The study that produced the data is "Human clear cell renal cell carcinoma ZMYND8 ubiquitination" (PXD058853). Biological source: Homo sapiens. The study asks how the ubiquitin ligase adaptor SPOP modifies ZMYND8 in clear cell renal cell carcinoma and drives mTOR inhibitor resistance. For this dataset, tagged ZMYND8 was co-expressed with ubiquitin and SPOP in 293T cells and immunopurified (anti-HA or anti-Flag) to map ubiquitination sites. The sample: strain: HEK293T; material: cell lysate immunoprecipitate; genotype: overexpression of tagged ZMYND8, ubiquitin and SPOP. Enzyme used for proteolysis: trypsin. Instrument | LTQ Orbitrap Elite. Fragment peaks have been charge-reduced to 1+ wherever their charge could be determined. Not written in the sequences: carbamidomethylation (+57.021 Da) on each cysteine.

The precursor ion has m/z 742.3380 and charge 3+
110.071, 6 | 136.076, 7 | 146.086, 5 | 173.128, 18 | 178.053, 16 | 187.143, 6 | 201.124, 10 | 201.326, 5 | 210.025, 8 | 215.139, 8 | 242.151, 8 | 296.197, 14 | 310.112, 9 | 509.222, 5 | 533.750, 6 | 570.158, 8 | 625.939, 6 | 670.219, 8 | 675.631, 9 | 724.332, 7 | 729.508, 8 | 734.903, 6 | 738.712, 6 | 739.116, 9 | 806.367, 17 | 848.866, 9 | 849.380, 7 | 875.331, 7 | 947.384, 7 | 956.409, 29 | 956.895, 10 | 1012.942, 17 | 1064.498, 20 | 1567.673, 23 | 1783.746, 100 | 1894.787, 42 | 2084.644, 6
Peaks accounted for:
y7: 806.367
y14: 1567.673
y15++: 848.866
y16: 1783.746
y17++: 956.409
y18++: 1012.942
y18+++: 675.631
b2: 201.124
y17-NH3: 1894.787
b3-H2O: 296.197
a2: 173.128
int(TL-CO): 187.143
int(TL): 215.139
int(LQ): 242.151
Top candidate: VTLQSEAESCEGKPDCVTSK, probable, 90%
PTMs: only the fixed ones
Formula: C89H149N25O37S2
Calculated monoisotopic mass: 2223.9988 Da
Bonds covered: 6 of 19
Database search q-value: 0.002
Taxon: Homo sapiens